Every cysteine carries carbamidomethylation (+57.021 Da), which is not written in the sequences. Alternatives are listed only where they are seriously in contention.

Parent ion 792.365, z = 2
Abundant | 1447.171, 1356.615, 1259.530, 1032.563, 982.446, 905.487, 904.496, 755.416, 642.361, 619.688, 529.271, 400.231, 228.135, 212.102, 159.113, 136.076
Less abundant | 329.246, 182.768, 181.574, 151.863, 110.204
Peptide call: INPNYDYEEDLAK
Assignment confidence: 90%
Modifications: none
Chemical formula: C70H102N16O26
Backbone bonds with an ion: 3 of 12
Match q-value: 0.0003
Source protein: DUF2723 domain-containing protein (SAMN05444388_101302, A0A1M6RAS5)
Species: Flavobacterium johnsoniae
Order taken from the database: I1-N2, N4-Y5, D6-K13
Interpreted peaks:
136.076  imm. Y
228.135  b2
982.446  y8
1259.530  y10
1356.615  y11

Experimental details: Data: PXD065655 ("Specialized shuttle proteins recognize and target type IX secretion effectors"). The biological source of the sample is Flavobacterium johnsoniae. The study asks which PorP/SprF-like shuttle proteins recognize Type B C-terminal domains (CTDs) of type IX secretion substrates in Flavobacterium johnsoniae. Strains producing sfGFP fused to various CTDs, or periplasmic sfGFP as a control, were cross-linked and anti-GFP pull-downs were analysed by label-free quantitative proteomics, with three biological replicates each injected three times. Conditions of this sample: strain: CJ1827 (streptomycin-resistant derivative of ATCC 17061); material: cell lysate; medium: Casitone Yeast Extract (CYE); extract: anti-GFP co-immunoprecipitation after DSSO cross-linking. Proteins were cut into peptides with trypsin. Measurements were performed with Q Exactive Plus as the instrument. The software merged each recognised isotope cluster into one peak at charge 1.